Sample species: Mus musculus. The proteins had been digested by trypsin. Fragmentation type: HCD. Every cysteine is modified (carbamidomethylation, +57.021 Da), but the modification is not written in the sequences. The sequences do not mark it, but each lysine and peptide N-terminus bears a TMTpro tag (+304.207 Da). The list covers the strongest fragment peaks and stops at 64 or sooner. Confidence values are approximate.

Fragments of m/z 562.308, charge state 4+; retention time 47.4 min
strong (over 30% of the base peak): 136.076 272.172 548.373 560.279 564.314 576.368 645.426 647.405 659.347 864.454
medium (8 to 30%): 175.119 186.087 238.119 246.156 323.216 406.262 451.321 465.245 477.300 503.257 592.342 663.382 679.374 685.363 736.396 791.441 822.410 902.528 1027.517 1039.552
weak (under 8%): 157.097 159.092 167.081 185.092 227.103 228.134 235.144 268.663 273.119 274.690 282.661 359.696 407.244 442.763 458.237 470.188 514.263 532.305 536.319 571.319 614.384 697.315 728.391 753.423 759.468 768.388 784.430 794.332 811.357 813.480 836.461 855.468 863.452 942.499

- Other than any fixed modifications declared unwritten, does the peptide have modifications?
  Negative.

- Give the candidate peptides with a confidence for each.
  CVVQPEAGDLNNPPK [confident, 99%]

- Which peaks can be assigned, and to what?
  451.321 is y1 | 548.373 is y2 | 274.690 is y2++ | 645.426 is y3 | 323.216 is y3++ | 759.468 is y4 | 728.391 is y11++ | 465.245 is b1 | 564.314 is b2 | 663.382 is b3 | 791.441 is b4 | 536.319 is a2 | 470.188 is internal PEAGD

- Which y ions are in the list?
  y1, y2, y3, y4 and y11.

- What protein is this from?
  Inositol 1,4,5-trisphosphate-gated calcium channel ITPR1 (Itpr1, P11881), residues 37 to 51.

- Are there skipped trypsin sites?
  Zero missed sites.